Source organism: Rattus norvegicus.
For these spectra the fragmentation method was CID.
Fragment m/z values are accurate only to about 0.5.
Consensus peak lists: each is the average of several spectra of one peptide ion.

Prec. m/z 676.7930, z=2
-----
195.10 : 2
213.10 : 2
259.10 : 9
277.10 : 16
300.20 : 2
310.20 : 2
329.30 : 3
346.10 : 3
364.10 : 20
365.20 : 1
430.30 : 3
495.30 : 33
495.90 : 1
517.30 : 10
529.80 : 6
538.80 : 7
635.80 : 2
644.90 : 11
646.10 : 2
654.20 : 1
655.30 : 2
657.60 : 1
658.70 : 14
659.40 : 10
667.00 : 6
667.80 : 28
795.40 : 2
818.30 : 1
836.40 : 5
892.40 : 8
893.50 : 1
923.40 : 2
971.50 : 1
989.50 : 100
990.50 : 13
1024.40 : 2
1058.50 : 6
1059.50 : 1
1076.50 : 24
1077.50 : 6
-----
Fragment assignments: 329.30: y3; 430.30: y4; 517.30: y5; 892.40: y8; 989.50: y9; 495.30: y9++; 1076.50: y10; 538.80: y10++; 277.10: b2; 364.10: b3; 836.40: b7; 923.40: b8; 1024.40: b9; 971.50: y9-H2O; 1058.50: y10-H2O; 529.80: y10-H2O++; 259.10: b2-H2O; 346.10: b3-H2O; 655.30: b6-H2O; 818.30: b7-H2O; 667.80: parent-H2O++; 365.20: b3 13C; 893.50: y8 13C; 990.50: y9 13C; 1077.50: y10 13C
Putative IDs:
  M(ox)ESPPDYSTGPR: 99%
Molecular formula: C56H85N15O22S | Share of listed intensity explained: 84%